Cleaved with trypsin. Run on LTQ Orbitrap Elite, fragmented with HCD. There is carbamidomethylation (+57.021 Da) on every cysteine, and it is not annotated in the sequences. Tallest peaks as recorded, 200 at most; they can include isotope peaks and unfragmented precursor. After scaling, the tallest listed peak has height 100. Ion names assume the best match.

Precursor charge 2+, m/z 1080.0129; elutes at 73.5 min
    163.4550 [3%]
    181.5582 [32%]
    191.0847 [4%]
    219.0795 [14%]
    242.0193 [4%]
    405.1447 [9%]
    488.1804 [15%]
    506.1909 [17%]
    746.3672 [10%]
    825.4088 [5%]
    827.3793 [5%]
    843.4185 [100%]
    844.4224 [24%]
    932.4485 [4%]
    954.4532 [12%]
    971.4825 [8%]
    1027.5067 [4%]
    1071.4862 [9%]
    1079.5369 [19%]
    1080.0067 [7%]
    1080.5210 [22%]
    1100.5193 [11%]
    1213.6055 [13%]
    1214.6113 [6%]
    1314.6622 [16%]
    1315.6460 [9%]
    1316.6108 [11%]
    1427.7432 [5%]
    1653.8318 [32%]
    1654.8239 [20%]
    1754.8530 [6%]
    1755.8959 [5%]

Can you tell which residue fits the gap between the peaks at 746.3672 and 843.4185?
A gap of 97.0513 fits proline (P), residue mass 97.0528.

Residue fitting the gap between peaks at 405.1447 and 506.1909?
Peak-to-peak difference 101.0462; matches threonine (T), residue mass 101.0477.

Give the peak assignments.
y7 (746.3672); y8 +P (843.4185); y9 +Q (971.4825); y10 +E (1100.5193); y11 +L (1213.6055); y12 +T (1314.6622); y13 +L (1427.7432); y15 +PE (1653.8318); b2 +M[+15.9949]A (219.0795); b4 +GE (405.1447); b5 +T (506.1909); b12 (1316.6108); y8-H2O (825.4088); y9-NH3 (954.4532); b5-H2O (488.1804); a2 (191.0847); p-NH3++ (1071.4862); p++ (1080.0067); y8 isotope (844.4224); y11 isotope (1214.6113); y15 isotope (1654.8239)

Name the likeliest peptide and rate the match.
M[+15.9949]AGETPELTLEQPPQDASTK 0.99